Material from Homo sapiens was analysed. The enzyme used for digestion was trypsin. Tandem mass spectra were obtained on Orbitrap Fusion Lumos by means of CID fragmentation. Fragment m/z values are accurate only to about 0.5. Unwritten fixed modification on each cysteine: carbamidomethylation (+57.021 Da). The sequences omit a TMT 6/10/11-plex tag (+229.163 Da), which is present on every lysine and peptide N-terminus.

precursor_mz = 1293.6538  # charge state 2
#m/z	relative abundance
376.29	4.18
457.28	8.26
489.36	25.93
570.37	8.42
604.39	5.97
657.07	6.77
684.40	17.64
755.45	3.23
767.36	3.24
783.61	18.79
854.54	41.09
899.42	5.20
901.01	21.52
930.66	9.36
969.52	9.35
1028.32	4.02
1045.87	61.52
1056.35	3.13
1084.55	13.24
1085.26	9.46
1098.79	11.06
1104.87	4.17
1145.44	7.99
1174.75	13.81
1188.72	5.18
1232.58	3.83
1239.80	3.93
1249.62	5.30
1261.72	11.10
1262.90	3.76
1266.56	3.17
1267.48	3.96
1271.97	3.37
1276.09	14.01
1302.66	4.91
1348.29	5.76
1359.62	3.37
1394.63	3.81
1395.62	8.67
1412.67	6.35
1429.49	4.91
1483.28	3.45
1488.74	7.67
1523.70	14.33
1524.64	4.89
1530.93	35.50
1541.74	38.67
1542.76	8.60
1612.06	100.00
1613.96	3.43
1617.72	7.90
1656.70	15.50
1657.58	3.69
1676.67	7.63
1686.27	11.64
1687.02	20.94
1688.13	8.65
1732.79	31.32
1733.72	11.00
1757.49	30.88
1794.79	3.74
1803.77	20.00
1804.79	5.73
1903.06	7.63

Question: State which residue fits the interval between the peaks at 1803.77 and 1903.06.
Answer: That is a gap of 99.29, so it matches valine (V) (residue mass 99.07).

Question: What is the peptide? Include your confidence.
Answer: {"VQLNVFDEQGEEDSYDLK": 0.99}

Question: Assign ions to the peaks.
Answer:
376.29 y1
457.28 b2
489.36 y2
570.37 b3
604.39 y3
684.40 b4
755.45 a5
767.36 y4
783.61 b5
854.54 y5
930.66 b6
969.52 y6
1045.87 b7
1098.79 y7
1174.75 b8
1266.56 y9-H2O
1267.48 y9-NH3
1302.66 b9
1359.62 b10
1394.63 y10-H2O
1395.62 y10-NH3
1412.67 y10
1488.74 b11
1523.70 y11-H2O
1541.74 y11
1542.76 y11 isotope
1617.72 b12
1656.70 y12
1657.58 y12 isotope
1732.79 b13
1733.72 b13 isotope
1803.77 y13
1804.79 y13 isotope
1903.06 y14

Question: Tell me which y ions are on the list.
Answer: y1, y2, y3, y4, y5, y6, y7, y10, y11, y12, y13 and y14.

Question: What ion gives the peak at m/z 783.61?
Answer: m/z 783.61 is assigned as b5, that is, the first 5 residues (VQLNV), charge 1+.

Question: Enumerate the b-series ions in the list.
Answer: b2, b3, b4, b5, b6, b7, b8, b9, b10, b11, b12 and b13.